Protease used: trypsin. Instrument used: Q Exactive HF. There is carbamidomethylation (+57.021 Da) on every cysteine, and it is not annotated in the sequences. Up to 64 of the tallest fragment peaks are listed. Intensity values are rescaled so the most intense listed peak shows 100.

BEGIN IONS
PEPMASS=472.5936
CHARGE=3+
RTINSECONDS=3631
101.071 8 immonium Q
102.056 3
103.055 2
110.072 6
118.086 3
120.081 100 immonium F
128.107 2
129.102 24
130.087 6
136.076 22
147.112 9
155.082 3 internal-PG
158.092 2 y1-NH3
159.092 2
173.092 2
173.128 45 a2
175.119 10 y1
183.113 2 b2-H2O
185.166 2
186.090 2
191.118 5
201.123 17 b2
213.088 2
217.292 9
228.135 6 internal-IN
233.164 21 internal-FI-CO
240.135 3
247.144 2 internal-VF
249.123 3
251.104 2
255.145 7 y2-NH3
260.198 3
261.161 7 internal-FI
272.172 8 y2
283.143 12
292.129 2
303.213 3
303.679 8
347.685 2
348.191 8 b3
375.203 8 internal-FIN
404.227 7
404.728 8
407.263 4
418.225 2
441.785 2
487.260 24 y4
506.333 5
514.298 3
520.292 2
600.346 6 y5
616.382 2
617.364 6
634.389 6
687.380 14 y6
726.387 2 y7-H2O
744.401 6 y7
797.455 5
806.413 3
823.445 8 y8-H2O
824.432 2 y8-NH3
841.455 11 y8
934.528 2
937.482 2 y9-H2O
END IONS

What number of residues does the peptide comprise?
Residue count: 13.

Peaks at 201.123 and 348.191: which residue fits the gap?
The residue matching the gap of 147.068 is phenylalanine (F), residue mass 147.068.

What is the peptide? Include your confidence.
TVFINPGSISQPR - 0.99

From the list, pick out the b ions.
b2 and b3.

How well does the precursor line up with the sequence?
The theoretical m/z is 472.5929, which gives an error of +1.5 ppm.